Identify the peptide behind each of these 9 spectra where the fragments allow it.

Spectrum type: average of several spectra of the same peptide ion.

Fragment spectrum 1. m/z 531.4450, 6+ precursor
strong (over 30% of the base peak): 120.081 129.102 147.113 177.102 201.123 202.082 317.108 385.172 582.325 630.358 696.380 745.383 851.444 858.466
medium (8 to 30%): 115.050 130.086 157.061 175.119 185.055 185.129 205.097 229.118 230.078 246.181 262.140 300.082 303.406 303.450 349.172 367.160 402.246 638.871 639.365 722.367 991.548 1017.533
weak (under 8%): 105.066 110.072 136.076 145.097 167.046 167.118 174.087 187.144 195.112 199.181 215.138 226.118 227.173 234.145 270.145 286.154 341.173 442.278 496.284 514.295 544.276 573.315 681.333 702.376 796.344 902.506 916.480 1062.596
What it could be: {"AQQFYDYRILHRSNDITALRPYLSDK": "high, 90%"}
Modifications: none | Elemental formula: C143H219N41O42 | Explained intensity: 41% | Backbone bonds with an ion: 9 of 25
Peak identities: 110.072 imm. H; 120.081 imm. F; 129.102 y1-H2O; 130.086 y1-NH3; 136.076 imm. Y; 147.113 y1; 262.140 y2; 317.108 SND internal; 349.172 y3; 442.278 TALR internal; 496.284 y8^2; 573.315 y10-H2O^2; 582.325 y10^2; 630.358 y11-NH3^2; 638.871 y11^2; 639.365 y11^2 M+1; 696.380 y12^2; 722.367 y6; 991.548 y8; 1062.596 y9

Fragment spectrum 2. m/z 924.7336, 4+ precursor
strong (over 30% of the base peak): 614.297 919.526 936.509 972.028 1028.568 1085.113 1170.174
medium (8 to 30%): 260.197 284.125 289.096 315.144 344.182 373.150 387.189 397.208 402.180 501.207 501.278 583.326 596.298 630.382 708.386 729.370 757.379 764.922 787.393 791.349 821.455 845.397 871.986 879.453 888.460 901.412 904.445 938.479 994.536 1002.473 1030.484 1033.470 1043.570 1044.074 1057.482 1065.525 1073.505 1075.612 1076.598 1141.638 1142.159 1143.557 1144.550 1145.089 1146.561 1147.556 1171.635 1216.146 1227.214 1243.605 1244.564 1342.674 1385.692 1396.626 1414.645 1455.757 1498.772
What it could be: {"DAWQLSNQN[Deamidated]GEIGLLLAETLIALNRSEDAEAVLK": "moderate, 75%", "DAWQLSN[Deamidated]QNGEIGLLLAETLIALNRSEDAEAVLK": "very low, 15%"}
Too few site-determining ions to place the modification firmly.
Peak identities, assuming the first: 260.197 y2; 315.144 WQ internal; 344.182 ETL internal; 373.150 b3; 501.207 b4; 614.297 b5; 630.382 y6; 708.386 y13^2; 764.922 y14^2; 821.455 y15^2; 871.986 y16^2; 936.509 y17^2; 972.028 y18^2; 1028.568 y19^2; 1076.598 y20-NH3^2; 1085.113 y20^2; 1141.638 y21^2; 1170.174 y22^2; 1396.626 b13-H2O; 1414.645 b13

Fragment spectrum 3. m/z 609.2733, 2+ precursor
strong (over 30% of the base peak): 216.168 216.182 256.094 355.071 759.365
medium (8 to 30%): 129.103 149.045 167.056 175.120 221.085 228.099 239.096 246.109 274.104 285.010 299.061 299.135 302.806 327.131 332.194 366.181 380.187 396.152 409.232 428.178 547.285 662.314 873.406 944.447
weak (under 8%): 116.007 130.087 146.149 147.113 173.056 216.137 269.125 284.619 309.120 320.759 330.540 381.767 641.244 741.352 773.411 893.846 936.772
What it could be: {"DGTANPDSQNAK": "very high, 99%"}
Modifications: none | Elemental formula: C47H76N16O22 | Explained intensity: 43% | Backbone bonds with an ion: 8 of 11
Peak identities: 129.103 y1-H2O; 130.087 y1-NH3; 147.113 y1; 173.056 b2; 246.109 a3; 256.094 b3-H2O; 274.104 b3; 327.131 b4-H2O; 332.194 y3; 380.187 y7^2; 428.178 PDSQ internal; 547.285 y5; 662.314 y6; 741.352 y7-H2O; 759.365 y7; 873.406 y8; 944.447 y9

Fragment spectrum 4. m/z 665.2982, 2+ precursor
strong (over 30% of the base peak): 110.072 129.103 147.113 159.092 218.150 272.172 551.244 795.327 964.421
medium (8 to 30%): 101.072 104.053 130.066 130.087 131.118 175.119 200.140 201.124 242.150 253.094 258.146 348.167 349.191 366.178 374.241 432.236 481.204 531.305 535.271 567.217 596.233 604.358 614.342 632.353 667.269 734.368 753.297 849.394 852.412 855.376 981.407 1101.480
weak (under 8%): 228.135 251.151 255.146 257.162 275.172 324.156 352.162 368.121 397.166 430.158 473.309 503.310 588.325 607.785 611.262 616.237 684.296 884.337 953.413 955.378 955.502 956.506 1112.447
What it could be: {"DLHDDAQWMAK": "very high, 99%"}
Modifications: none | Elemental formula: C57H84N16O19S | Explained intensity: 64% | Backbone bonds with an ion: 10 of 10
Peak identities: 101.072 imm. Q; 104.053 imm. M; 110.072 imm. H; 129.103 y1-H2O; 130.087 y1-NH3; 147.113 y1; 159.092 imm. W; 200.140 y2-H2O; 201.124 a2; 218.150 y2; 251.151 LH internal; 253.094 HD internal; 348.167 b3-H2O; 349.191 y3; 366.178 b3; 368.121 HDD internal; 430.158 DDAQ internal; 481.204 b4; 535.271 y4; 551.244 y9^2; 596.233 b5; 607.785 y10^2; 667.269 b6; 734.368 y6; 795.327 b7; 849.394 y7; 953.413 a8; 964.421 y8; 981.407 b8; 1101.480 y9; 1112.447 b9

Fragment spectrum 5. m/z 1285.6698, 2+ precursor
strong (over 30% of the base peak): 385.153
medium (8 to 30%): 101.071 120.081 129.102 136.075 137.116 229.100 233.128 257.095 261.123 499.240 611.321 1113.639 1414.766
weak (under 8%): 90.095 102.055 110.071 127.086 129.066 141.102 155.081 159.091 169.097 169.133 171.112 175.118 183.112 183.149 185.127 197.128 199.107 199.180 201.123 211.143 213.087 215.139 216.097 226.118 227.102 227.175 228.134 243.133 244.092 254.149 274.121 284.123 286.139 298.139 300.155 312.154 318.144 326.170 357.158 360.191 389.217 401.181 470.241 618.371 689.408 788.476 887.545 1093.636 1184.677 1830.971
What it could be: {"C[Pyro-carbamidomethyl]IQLLEGPYVETAPEVVAAFRPK": "very high, 99%"}
Modifications: cyclised carbamidomethylation on C1 | Explained intensity: 72% | Backbone bonds with an ion: 11 of 22
Peak identities: 101.071 imm. Q; 102.055 imm. E; 120.081 imm. F; 127.086 GP-CO internal; 129.102 y1-H2O; 136.075 imm. Y; 141.102 AP-CO internal; 155.081 GP internal; 169.097 AP internal; 171.112 VA internal; 199.107 PE-CO internal; 199.180 LL-CO internal; 215.139 LE-CO internal; 227.102 PE internal; 227.175 LL internal; 229.100 a2; 233.128 PY-CO internal; 243.133 LE internal; 257.095 b2; 261.123 PY internal; 284.123 EGP internal; 298.139 APE internal; 300.155 LEG internal; 318.144 GPY internal; 326.170 PEV internal; 357.158 a3; 360.191 PYV internal; 385.153 b3; 389.217 VAAF internal; 611.321 b5; 618.371 y5; 689.408 y6; 788.476 y7; 887.545 y8; 1113.639 y10; 1184.677 y11; 1414.766 y13; 1830.971 y17

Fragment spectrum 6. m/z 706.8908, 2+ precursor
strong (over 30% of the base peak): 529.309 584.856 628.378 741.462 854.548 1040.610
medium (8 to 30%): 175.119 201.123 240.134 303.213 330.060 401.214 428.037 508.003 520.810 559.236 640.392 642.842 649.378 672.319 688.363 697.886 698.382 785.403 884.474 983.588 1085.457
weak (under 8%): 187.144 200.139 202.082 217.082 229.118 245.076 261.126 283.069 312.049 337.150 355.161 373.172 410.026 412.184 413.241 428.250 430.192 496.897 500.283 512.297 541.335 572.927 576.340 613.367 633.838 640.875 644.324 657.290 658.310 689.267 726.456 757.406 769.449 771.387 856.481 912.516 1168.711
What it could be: {"DEKGELLVPERK": "very high, 99%"}
Modifications: none | Elemental formula: C61H105N17O21 | Explained intensity: 70% | Backbone bonds with an ion: 10 of 11
Peak identities: 217.082 a2; 245.076 b2; 303.213 y2; 355.161 b3-H2O; 373.172 b3; 412.184 b4-H2O; 413.241 GELL internal; 428.250 KGEL internal; 430.192 b4; 520.810 y9^2; 529.309 y4; 559.236 b5; 576.340 y10-NH3^2; 584.856 y10^2; 628.378 y5; 633.838 b11^2; 644.324 a6; 649.378 y11^2; 672.319 b6; 697.886 precursor-H2O^2; 698.382 precursor-NH3^2; 741.462 y6; 757.406 a7; 785.403 b7; 854.548 y7; 856.481 a8; 884.474 b8; 983.588 y8; 1040.610 y9; 1168.711 y10

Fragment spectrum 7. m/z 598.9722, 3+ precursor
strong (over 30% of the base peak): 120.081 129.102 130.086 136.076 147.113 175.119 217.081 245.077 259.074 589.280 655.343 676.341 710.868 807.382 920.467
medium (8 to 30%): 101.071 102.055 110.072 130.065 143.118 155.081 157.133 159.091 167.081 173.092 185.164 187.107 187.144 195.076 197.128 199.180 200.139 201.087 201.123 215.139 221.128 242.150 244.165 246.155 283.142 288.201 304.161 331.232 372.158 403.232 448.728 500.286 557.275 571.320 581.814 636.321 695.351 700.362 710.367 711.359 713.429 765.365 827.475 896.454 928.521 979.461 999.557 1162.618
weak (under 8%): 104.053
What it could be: {"DEIQFYATGARPDLAK": "very high, 99%"}
Modifications: none | Elemental formula: C80H123N21O26 | Explained intensity: 47% | Backbone bonds with an ion: 8 of 15
Peak identities: 101.071 imm. Q; 102.055 imm. E; 120.081 imm. F; 129.102 y1-H2O; 130.086 y1-NH3; 136.076 imm. Y; 147.113 y1; 200.139 y2-H2O; 201.123 y2-NH3; 217.081 a2; 245.077 b2; 331.232 y3; 500.286 y10^2; 581.814 y11^2; 655.343 y12^2; 710.367 y13-H2O^2; 710.868 y13-NH3^2; 711.359 y13-NH3^2 M+1; 827.475 y8; 928.521 y9; 999.557 y10; 1162.618 y11

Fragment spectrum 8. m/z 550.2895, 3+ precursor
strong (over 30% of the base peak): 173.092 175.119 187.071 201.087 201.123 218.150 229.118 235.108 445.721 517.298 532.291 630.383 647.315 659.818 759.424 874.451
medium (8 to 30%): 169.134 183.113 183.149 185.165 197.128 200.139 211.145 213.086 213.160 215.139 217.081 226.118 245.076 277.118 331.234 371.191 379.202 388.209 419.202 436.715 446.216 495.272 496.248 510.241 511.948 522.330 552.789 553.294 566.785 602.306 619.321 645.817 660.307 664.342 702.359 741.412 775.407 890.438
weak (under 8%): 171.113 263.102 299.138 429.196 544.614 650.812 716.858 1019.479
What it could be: {"DFRLDKDELGEIAK": "very high, 99%"}
Modifications: none | Elemental formula: C72H117N19O25 | Explained intensity: 65% | Backbone bonds with an ion: 11 of 13
Peak identities: 171.113 LG internal; 187.071 GE internal; 200.139 y2-H2O; 201.123 y2-NH3; 217.081 DE-CO internal; 218.150 y2; 229.118 LD internal; 235.108 a2; 245.076 DE internal; 263.102 b2; 331.234 y3; 371.191 GEIA internal; 379.202 b6-H2O^2; 388.209 b6^2; 419.202 b3; 429.196 ELGE internal; 436.715 b7-H2O^2; 445.721 b7^2; 446.216 b7^2 M+1; 510.241 b8^2; 511.948 y13^3; 517.298 y5; 532.291 b4; 544.614 precursor-NH3^3; 566.785 b9^2; 619.321 a5; 630.383 y6; 647.315 b5; 650.812 b11-H2O^2; 659.818 b11^2; 741.412 y7-H2O; 759.424 y7; 775.407 b6; 874.451 y8; 890.438 b7; 1019.479 b8

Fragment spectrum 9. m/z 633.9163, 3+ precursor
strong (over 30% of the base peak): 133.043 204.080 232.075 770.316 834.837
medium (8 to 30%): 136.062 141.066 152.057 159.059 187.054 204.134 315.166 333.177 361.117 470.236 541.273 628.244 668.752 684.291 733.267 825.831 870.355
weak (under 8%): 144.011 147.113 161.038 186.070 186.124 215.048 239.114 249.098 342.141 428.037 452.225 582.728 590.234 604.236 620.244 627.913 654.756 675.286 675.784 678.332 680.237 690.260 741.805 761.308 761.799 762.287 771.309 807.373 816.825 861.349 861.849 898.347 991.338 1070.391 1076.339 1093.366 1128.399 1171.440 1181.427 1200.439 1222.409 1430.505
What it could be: {"C[Carbamidomethyl]AEGDC[Carbamidomethyl]REDEHAHEGK": "very high, 99%"}
Modifications: carbamidomethylation on C1 and carbamidomethylation on C6 | Elemental formula: C72H110N26O31S2 | Explained intensity: 72% | Backbone bonds with an ion: 12 of 15
Peak identities: 133.043 a1; 147.113 y1; 186.124 y2-H2O; 204.080 a2; 204.134 y2; 232.075 b2; 315.166 y3-H2O; 333.177 y3; 361.117 b3; 452.225 y4-H2O; 470.236 y4; 541.273 y5; 627.913 precursor-H2O^3; 628.244 precursor-NH3^3; 675.286 y11-H2O^2; 675.784 y11-NH3^2; 678.332 y6; 680.237 b11^2; 684.291 y11^2; 741.805 y12^2; 761.308 y13-H2O^2; 761.799 y13-NH3^2; 770.316 y13^2; 807.373 y7; 825.831 y14-H2O^2; 834.837 y14^2; 861.349 y15-H2O^2; 861.849 y15-NH3^2; 870.355 y15^2; 1076.339 b9-NH3; 1093.366 b9; 1222.409 b10; 1430.505 b12

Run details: Derived from Escherichia coli. Precursors were fragmented using HCD.